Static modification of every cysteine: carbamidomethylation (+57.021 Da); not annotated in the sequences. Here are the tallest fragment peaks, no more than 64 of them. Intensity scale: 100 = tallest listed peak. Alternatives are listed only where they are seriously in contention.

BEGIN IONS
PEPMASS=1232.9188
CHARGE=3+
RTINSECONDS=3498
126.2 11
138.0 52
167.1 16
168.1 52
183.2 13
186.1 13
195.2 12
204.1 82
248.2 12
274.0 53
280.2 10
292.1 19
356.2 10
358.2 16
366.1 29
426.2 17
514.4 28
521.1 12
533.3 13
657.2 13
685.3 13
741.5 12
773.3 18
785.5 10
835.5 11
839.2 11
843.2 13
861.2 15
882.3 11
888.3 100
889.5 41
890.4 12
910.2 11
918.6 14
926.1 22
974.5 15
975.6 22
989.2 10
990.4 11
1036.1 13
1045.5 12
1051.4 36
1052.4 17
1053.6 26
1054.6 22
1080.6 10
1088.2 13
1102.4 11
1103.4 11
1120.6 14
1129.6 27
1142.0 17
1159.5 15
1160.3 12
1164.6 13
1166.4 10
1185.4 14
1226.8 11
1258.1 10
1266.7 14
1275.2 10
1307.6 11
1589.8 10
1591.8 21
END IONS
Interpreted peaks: 167.1 (y3²⁺), 186.1 (y2-H2O), 204.1 (y2), 358.2 (b3), 514.4 (b5), 533.3 (y5), 773.3 (b21³⁺ or y7-H2O), 861.2 (b16²⁺), 888.3 (y8), 889.5 (y8 13C), 974.5 (b9), 990.4 (b18²⁺), 1051.4 (y9), 1052.4 (y9 13C), 1102.4 (b10 or b20²⁺), 1164.6 (y10), 1226.8 (p-H2O³⁺), 1266.7 (b23²⁺), 1589.8 (y14), 1591.8 (y28²⁺)
Proposed peptide: YGHGVSEEDKGFGPIFEEQPINTIYPEESLEGK isolated at M+1 (moderate, 80%)

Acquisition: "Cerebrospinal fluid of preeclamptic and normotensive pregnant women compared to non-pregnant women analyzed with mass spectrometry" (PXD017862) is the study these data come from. The sample was prepared from Homo sapiens. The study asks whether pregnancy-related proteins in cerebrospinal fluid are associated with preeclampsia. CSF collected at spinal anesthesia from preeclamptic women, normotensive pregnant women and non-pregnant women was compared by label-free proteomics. Sample conditions: material: cerebrospinal fluid. Protease: trypsin. Run on Orbitrap Fusion Lumos, fragmented with HCD. Fragment tolerance: 0.5 m/z.